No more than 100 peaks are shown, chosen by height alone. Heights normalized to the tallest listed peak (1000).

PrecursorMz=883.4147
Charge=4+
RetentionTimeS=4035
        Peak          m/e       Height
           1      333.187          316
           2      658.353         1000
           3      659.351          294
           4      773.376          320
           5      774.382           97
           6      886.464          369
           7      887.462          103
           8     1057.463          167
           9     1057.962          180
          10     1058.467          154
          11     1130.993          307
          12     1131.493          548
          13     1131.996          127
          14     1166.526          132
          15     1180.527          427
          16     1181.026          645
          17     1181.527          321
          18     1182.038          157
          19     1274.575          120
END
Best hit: FPDHGVIGEEYGEDRPDAEFVWVLDPIDGTR
Estimated probability: 0.60
Annotation: {"333.19": "y3", "658.35": "y6", "659.35": "y6 M+1", "773.38": "y7", "774.38": "y7 M+1", "886.46": "y8", "887.46": "y8 M+1", "1057.46": "b19(2+)", "1057.96": "b19(2+) M+1", "1058.47": "b19(2+) M+2", "1130.99": "b20(2+)", "1131.49": "b20(2+) M+1", "1132.00": "b20(2+) M+2", "1180.53": "b21(2+)", "1181.03": "b21(2+) M+1", "1181.53": "b21(2+) M+2", "1182.04": "b21(2+) M+3"}

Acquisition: The analysed material came from Caulobacter vibrioides. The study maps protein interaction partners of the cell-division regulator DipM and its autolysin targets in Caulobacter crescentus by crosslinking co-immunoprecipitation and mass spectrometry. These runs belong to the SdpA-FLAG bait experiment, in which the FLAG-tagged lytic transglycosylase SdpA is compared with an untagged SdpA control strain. Sample details: strain: NA1000 derivative; material: cells; extract: anti-FLAG co-immunoprecipitation after formaldehyde crosslinking. The protease here was trypsin. The peptide ions were fragmented by HCD; the mass spectrometer was Q Exactive Plus.